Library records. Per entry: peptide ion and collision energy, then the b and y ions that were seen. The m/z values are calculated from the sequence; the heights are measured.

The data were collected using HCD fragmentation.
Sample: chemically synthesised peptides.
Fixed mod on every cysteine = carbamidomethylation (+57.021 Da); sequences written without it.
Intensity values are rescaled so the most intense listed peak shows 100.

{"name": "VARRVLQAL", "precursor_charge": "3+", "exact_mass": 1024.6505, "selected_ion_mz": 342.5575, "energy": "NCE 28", "masses": [132.10,171.11,203.14,242.16,291.70,327.21,348.24,412.27,444.28,447.79,463.80,483.32,582.38,695.47,823.53], "heights": [23,1,4,5,4,1,23,100,1,24,1,1,1,2,3], "assignment": ["y1","b2","y2","b4^2","b5^2","b3","b6^2","b7^2","y4","b8^2","y8^2","b4","b5","b6","b7"]}

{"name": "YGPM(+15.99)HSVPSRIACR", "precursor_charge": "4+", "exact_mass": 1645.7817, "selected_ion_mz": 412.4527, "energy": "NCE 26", "masses": [175.12,221.09,287.16,301.62,345.14,394.88,430.23,443.89,476.24,479.77,495.25,523.28,591.81,665.33], "heights": [7,8,7,3,3,6,61,5,36,8,100,22,17,5], "assignment": ["y1","b2","y7^3","b5^2","b6^2","y10^3","y7^2","y11^3","y12^3","y8^2","y13^3","y9^2","y10^2","y11^2"]}

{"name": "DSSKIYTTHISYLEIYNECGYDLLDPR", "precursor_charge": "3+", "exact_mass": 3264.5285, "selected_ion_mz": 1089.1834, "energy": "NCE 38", "masses": [175.12,203.07,272.17,387.20,418.19,500.28,517.25,531.28,573.79,613.37,617.31,694.34,698.84,728.39,755.38,819.90,891.46,896.44,948.48,1033.49,1108.51,1146.58,1351.59,1396.67,1509.76], "heights": [13,1,100,1,2,1,3,3,1,3,4,1,1,1,1,1,1,2,2,2,3,1,1,1,1], "assignment": ["y1","b2","y2","y3","b4","y4","b9^2","b5","b10^2","y5","b11^2","b6","b12^2","y6","b13^2","b14^2","y7","b8","y8","b9","y9","b10","y11","b12","b13"]}

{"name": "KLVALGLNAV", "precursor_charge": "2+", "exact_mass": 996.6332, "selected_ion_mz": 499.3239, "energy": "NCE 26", "masses": [118.09,189.12,242.19,291.70,303.17,341.25,348.24,405.27,412.29,416.25,440.78,473.27,525.38,582.40,586.36,657.39,695.48,756.46,809.52,880.56], "heights": [35,36,5,1,13,29,6,23,18,1,42,8,62,33,7,8,52,2,100,68], "assignment": ["y1","y2","b2","b6^2","y3","b3","b7^2","b8^2","b4","y4","b9^2","y5","b5","b6","y6","y7","b7","y8","b8","b9"]}

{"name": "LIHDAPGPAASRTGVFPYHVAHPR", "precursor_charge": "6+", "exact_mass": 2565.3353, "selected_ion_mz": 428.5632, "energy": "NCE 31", "masses": [136.59,175.12,240.13,240.64,272.17,290.17,324.18,326.18,352.69,358.70,364.23,401.22,409.23,440.23,479.26,480.27,488.76,541.95,550.30,562.29,563.30,565.63,579.34,589.31,621.66,644.34,672.85,704.37,716.40,879.46,976.51], "heights": [4,22,13,3,46,10,10,12,5,64,15,10,25,16,34,100,41,13,64,21,10,35,85,57,8,7,6,27,30,10,8], "assignment": ["y2^2","y1","b4^2","y4^2","y2","y5^2","b6^2","y8^3","b7^2","y6^2","b3","b8^2","y3","y7^2","b4","y4","y8^2","y14^3","b5","y9^2","b17^3","y15^3","y5","y16^3","y17^3","b13^2","b14^2","b7","y6","y7","y8"]}

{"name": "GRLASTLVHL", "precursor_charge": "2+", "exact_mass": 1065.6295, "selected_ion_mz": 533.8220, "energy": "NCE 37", "masses": [132.10,214.13,269.16,327.21,350.21,368.23,398.25,468.27,485.28,582.36,586.33,669.39,699.41,740.43,798.48], "heights": [8,6,87,2,3,4,2,6,2,13,33,1,100,1,100], "assignment": ["y1","b2","y2","b3","b7^2","y3","b4","b9^2","b5","y5","b6","y6","b7","y7","b8"]}

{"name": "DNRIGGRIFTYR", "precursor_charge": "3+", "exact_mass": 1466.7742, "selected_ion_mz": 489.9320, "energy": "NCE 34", "masses": [175.12,220.12,230.08,293.65,338.18,350.19,385.21,386.18,428.25,439.23,441.75,456.76,485.27,499.26,515.28,541.81,556.28,565.81,586.30,613.31,647.34,699.38], "heights": [46,2,6,5,10,2,35,14,4,34,2,9,100,6,10,68,3,23,42,3,16,21], "assignment": ["y1","y3^2","b2","y4^2","y2","y5^2","b7^2","b3","y6^2","y3","b8^2","y7^2","y8^2","b4","b9^2","y9^2","b5","b10^2","y4","b6","b11^2","y5"]}

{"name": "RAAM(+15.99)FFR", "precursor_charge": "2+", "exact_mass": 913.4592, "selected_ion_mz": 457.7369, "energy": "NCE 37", "masses": [175.12,223.61,228.15,299.18,322.19,446.22,469.26,593.29,740.35,758.37], "heights": [100,5,3,12,6,15,15,12,2,5], "assignment": ["y1","b4^2","b2","b3","y2","b4","y3","b5","b6","y6"]}

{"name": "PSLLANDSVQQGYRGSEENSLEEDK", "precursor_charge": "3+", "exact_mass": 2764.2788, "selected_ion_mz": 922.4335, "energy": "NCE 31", "masses": [147.11,185.09,262.14,298.18,391.18,411.26,520.22,633.31,711.37,720.34,806.86,834.38,934.92,963.43,984.45,1027.97,1085.48,1142.50,1178.02,1234.56,1291.10,1334.62], "heights": [19,55,26,91,18,25,19,11,8,11,8,10,22,12,14,41,23,57,100,44,11,16], "assignment": ["y1","b2","y2","b3","y3","b4","y4","y5","b7","y6","y14^2","y7","y16^2","y8","y17^2","y18^2","y19^2","y20^2","y21^2","y22^2","y23^2","y24^2"]}

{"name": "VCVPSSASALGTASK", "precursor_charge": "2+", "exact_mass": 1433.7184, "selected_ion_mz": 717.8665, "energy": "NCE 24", "masses": [147.11,234.14,260.11,305.18,359.17,406.23,456.23,463.25,538.78,543.26,576.34,588.32,630.29,647.37,668.33,701.33,734.40,788.36,805.44,859.40,892.47,972.48,979.51,1076.56,1175.63,1335.66], "heights": [1,1,51,1,34,1,1,3,15,1,1,14,1,1,1,1,3,1,2,1,2,1,3,100,14,1], "assignment": ["y1","y2","b2","y3","b3","y4","b4","y5","y12^2","b5","y6","y13^2","b6","y7","y14^2","b7","y8","b8","y9","b9","y10","b10","y11","y12","y13","y14"]}

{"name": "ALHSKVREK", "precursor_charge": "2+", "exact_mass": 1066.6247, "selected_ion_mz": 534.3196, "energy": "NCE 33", "masses": [147.11,322.19,442.26,498.80,531.32,659.42,746.45,883.51], "heights": [16,34,100,13,14,21,86,29], "assignment": ["y1","b3","y7^2","y8^2","y4","y5","y6","y7"]}